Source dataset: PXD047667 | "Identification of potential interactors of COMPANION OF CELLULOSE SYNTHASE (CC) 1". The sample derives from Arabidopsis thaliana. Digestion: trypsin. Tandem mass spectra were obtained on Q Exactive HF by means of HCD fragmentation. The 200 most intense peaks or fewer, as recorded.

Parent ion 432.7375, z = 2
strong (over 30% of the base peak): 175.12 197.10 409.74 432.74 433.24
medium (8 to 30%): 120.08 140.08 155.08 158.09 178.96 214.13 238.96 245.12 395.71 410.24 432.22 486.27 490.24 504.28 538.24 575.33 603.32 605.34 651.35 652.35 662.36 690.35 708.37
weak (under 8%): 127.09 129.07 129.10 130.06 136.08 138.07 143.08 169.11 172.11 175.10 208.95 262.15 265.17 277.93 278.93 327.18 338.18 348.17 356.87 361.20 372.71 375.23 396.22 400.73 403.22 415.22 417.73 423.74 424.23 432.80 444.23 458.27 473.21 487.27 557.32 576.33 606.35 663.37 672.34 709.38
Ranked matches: {"RGEFLSR": "favoured, 65%", "RGFELSR": "outside chance, 35%"}
Neutral mass: 863.460 Da
Assigned peaks under the best match:
175.12 y1
262.15 y2
375.23 y3
651.35 y5
708.37 y6
214.13 b2
490.24 b4
603.32 b5
690.35 b6
158.09 y1-NH3
245.12 y2-NH3
197.10 b2-NH3
473.21 b4-NH3
672.34 b6-H2O
575.33 a5
662.36 a6
423.74 precursor-H2O++
432.74 precursor++
120.08 immonium F
433.24 precursor++ iso1
576.33 a5 iso1
652.35 y5 iso1
663.37 a6 iso1
709.38 y6 iso1